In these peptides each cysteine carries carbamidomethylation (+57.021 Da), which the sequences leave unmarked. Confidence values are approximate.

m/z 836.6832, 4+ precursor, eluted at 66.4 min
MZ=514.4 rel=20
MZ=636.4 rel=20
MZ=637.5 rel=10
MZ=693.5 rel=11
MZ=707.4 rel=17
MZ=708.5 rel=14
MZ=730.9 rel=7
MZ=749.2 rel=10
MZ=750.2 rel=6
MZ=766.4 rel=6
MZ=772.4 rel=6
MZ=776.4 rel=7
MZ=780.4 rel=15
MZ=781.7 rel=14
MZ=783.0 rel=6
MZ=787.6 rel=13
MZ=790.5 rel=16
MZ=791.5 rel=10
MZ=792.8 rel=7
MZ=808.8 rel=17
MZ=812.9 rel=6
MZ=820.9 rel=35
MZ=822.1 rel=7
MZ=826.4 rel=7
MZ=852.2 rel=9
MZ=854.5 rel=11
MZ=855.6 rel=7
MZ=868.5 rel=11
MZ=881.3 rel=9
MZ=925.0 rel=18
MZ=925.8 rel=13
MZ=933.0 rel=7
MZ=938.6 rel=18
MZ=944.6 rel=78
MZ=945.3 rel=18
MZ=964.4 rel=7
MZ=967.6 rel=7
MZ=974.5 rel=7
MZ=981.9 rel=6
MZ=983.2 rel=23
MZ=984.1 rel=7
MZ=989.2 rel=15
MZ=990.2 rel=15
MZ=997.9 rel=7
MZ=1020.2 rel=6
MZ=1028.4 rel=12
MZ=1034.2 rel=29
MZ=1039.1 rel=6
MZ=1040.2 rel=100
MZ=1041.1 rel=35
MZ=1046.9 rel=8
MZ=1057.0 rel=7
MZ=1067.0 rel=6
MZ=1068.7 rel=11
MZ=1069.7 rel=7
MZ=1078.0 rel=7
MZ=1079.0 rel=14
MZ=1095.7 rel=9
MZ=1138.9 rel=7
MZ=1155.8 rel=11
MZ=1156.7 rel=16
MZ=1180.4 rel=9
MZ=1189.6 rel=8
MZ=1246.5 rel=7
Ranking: {"LLGDDPKEEEKLESHLQNLSTLM[Oxidation]APTYKK": 0.99}
Modifications: oxidation on M23; Elemental formula: C146H239N37O50S; Theoretical neutral mass: 3342.7017 Da; Mass error: +0.6 ppm; Share of listed intensity explained: 40%; Bonds covered: 12 of 28; Protein: Methylcytosine dioxygenase TET2 (TET2, Q6N021); Location: 1311-1339; Precursor neutral mass: 3342.704 Da
Fragment matches:
MZ=514.4 rel=20 id=b5
MZ=636.4 rel=20 id=y5
MZ=637.5 rel=10 id=y5 M+1
MZ=693.5 rel=11 id=?
MZ=707.4 rel=17 id=y6
MZ=708.5 rel=14 id=?
MZ=730.9 rel=7 id=?
MZ=749.2 rel=10 id=b13 2+
MZ=750.2 rel=6 id=?
MZ=766.4 rel=6 id=?
MZ=772.4 rel=6 id=?
MZ=776.4 rel=7 id=?
MZ=780.4 rel=15 id=?
MZ=781.7 rel=14 id=?
MZ=783.0 rel=6 id=?
MZ=787.6 rel=13 id=?
MZ=790.5 rel=16 id=?
MZ=791.5 rel=10 id=?
MZ=792.8 rel=7 id=?
MZ=808.8 rel=17 id=?
MZ=812.9 rel=6 id=?
MZ=820.9 rel=35 id=?
MZ=822.1 rel=7 id=?
MZ=826.4 rel=7 id=?
MZ=852.2 rel=9 id=?
MZ=854.5 rel=11 id=y7
MZ=855.6 rel=7 id=y7 M+1
MZ=868.5 rel=11 id=b8
MZ=881.3 rel=9 id=y15 2+
MZ=925.0 rel=18 id=y16 2+
MZ=925.8 rel=13 id=?
MZ=933.0 rel=7 id=?
MZ=938.6 rel=18 id=?
MZ=944.6 rel=78 id=y24 3+
MZ=945.3 rel=18 id=?
MZ=964.4 rel=7 id=?
MZ=967.6 rel=7 id=y8
MZ=974.5 rel=7 id=?
MZ=981.9 rel=6 id=?
MZ=983.2 rel=23 id=?
MZ=984.1 rel=7 id=?
MZ=989.2 rel=15 id=y17 2+
MZ=990.2 rel=15 id=?
MZ=997.9 rel=7 id=?
MZ=1020.2 rel=6 id=?
MZ=1028.4 rel=12 id=?
MZ=1034.2 rel=29 id=?
MZ=1039.1 rel=6 id=?
MZ=1040.2 rel=100 id=y27 3+
MZ=1041.1 rel=35 id=?
MZ=1046.9 rel=8 id=?
MZ=1057.0 rel=7 id=?
MZ=1067.0 rel=6 id=?
MZ=1068.7 rel=11 id=y9
MZ=1069.7 rel=7 id=y9 M+1
MZ=1078.0 rel=7 id=?
MZ=1079.0 rel=14 id=?
MZ=1095.7 rel=9 id=?
MZ=1138.9 rel=7 id=?
MZ=1155.8 rel=11 id=y10
MZ=1156.7 rel=16 id=?
MZ=1180.4 rel=9 id=?
MZ=1189.6 rel=8 id=?
MZ=1246.5 rel=7 id=?

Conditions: The enzyme used for digestion was trypsin. Fragmentation was carried out by CID, with LTQ Orbitrap Elite as the instrument. Fragment m/z values are accurate only to about 0.5.